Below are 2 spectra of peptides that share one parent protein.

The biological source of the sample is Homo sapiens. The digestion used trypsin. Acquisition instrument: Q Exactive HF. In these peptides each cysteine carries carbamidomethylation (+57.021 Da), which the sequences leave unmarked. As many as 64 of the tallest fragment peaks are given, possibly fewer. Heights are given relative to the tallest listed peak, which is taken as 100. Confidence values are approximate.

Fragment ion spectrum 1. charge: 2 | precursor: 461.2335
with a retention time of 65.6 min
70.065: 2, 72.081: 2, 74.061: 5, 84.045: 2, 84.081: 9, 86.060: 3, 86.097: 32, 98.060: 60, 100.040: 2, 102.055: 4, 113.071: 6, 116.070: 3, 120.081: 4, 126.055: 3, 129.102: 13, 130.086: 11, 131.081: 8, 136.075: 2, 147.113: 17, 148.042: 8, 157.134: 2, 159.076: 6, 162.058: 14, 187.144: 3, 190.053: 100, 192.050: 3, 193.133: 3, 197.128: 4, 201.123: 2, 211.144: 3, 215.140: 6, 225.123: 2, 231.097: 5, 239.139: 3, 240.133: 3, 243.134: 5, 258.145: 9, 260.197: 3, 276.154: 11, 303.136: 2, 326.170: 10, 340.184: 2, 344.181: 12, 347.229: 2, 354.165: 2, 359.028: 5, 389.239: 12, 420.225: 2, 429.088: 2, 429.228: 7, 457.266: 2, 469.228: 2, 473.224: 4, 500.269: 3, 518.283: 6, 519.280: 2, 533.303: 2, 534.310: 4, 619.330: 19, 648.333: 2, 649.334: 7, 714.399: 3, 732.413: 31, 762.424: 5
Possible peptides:
#1 (ac)-M(ox)LTELEK, 99%
Ions assigned:
ion	m/z
y1 +K	147.113
y2 +E	276.154
y3 +L	389.239
y4 +E	518.283
y5 +T	619.330
y6 +L	732.413
b1 +(ac)-M(ox)	190.053
b2 +L	303.136
y1-H2O	129.102
y1-NH3	130.086
y2-H2O	258.145
y4-H2O	500.269
y6-H2O	714.399
b2-CH4SO	239.139
b3-CH4SO	340.184
b4-CH4SO	469.228
a1	162.058
int LT-CO	187.144
int LT-H2O	197.128
int LT	215.140
int EL-H2O	225.123
int TE	231.097
int EL	243.134
int LTE-H2O	326.170
int LTE	344.181
int LTEL	457.266
int TELE	473.224
imm(T)	74.061
imm(E-H2O)	84.045
imm(K-NH3)	84.081
imm(L/I)	86.097
imm(E)	102.055

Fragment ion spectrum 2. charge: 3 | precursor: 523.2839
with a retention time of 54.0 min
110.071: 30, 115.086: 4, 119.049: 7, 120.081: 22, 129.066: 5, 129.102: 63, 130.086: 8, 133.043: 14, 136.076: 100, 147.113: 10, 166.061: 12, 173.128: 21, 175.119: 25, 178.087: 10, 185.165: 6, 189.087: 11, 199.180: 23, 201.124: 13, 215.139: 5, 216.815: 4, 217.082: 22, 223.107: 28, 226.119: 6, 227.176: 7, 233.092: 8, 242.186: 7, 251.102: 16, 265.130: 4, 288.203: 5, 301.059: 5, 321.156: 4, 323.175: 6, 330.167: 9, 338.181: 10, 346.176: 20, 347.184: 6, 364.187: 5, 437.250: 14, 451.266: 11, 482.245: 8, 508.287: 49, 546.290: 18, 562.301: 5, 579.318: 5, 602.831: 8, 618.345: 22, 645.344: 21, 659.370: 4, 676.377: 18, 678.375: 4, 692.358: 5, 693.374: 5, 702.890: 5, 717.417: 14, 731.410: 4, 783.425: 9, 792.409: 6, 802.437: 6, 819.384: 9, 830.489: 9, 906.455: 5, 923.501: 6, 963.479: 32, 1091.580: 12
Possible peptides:
#1 YSLIKGNFHAVYR, 99%
Ions assigned:
ion	m/z
y1 +R	175.119
y2 +Y	338.181
y3 +V	437.250
y4 +A	508.287
y5 +H	645.344
y5(2+)	323.175
y6 +F	792.409
y7 +N	906.455
y8 +G	963.479
y8(2+)	482.245
y9 +K	1091.580
y9(2+)	546.290
y10(2+) +I	602.831
y11(2+) +L	659.370
y12(2+) +S	702.890
b2 +YS	251.102
b3 +L	364.187
b8	923.501
y2-NH3	321.156
b2-H2O	233.092
b3-H2O	346.176
a2	223.107
int SL-CO	173.128
int LI-CO	199.180
int SL	201.124
int LI	227.176
int IK	242.186
imm(H)	110.071
imm(F)	120.081
imm(Y)	136.076

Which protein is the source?
Protein S100-A8 (S100A8, P05109).

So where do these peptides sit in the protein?
MLTELEK (1-7), YSLIKGNFHAVYR (19-31).

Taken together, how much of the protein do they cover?
Coverage by residue: 20 of 93 (22%).